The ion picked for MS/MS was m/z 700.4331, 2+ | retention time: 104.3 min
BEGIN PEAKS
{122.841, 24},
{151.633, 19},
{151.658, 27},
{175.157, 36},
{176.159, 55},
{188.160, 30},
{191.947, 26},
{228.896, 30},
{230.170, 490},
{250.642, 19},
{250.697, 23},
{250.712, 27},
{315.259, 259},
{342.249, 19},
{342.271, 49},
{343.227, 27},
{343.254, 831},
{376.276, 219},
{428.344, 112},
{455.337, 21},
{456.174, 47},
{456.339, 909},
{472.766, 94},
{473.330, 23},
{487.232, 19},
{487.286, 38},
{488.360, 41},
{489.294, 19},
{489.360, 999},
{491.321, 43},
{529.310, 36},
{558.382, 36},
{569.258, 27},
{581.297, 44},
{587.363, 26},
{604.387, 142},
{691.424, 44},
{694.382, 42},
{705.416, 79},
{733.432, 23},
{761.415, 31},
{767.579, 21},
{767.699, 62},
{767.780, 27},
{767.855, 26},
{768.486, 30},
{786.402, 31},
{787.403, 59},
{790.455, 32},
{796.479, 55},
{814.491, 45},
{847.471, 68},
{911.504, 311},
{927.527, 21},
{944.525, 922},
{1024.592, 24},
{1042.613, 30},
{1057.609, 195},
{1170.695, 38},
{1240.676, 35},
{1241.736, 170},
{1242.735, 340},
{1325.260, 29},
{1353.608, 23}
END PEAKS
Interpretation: [TMT6plex]-IIPGGEN[Deamidated]LK[TMT6plex]
Est. probability: 99%
Elemental formula: C58[13C]8H112N12[15N]2O18; Precursor error: +2.0 ppm; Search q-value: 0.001; Source protein: 2,3-bisphosphoglycerate-dependent phosphoglycerate mutase (gpmA, A0A2A5L7N8); Taxon: Lacticaseibacillus rhamnosus; Observed mass: 1398.852 Da; Stretches of unproven order: none
Fragment assignments:
230.170,cleaved tag
315.259,a_1
343.254,b_1
376.276,y_1
428.344,a_2
456.174,int. PGGEN[Deamidated]
456.339,b_2
472.766,y_7++
489.360,y_2
529.310,y_8++
569.258,int. PGGEN[Deamidated]L
587.363,y_3-NH3
604.387,y_3
691.424,prec-H2O++
733.432,y_4
768.486,a_6
790.455,y_5
796.479,b_6
847.471,y_6
911.504,b_7
944.525,y_7
1024.592,b_8
1057.609,y_8

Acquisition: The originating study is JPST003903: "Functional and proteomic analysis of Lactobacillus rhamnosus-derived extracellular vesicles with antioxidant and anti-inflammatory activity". Organism: Lacticaseibacillus rhamnosus. The study compares the proteomes of naturally secreted extracellular vesicles (EVs) and artificially generated cell-derived vesicles (CDVs) from a water kefir isolate of Lactobacillus rhamnosus. The vesicle types were also compared in antioxidant and anti-inflammatory cell assays. Six samples were TMT 6-plex labelled and pooled into one LC-MS/MS run. Conditions of this sample: strain: BS-Pro-8 (KCTC 15876BP); material: bacterial vesicles (extracellular vesicles and cell-derived vesicles, pooled); method: TMT 6-plex, nano-LC C18, Orbitrap Exploris 480; tmt channels: extracellular vesicles and cell-derived vesicles. Digestion: trypsin. Ion dissociation was performed by HCD.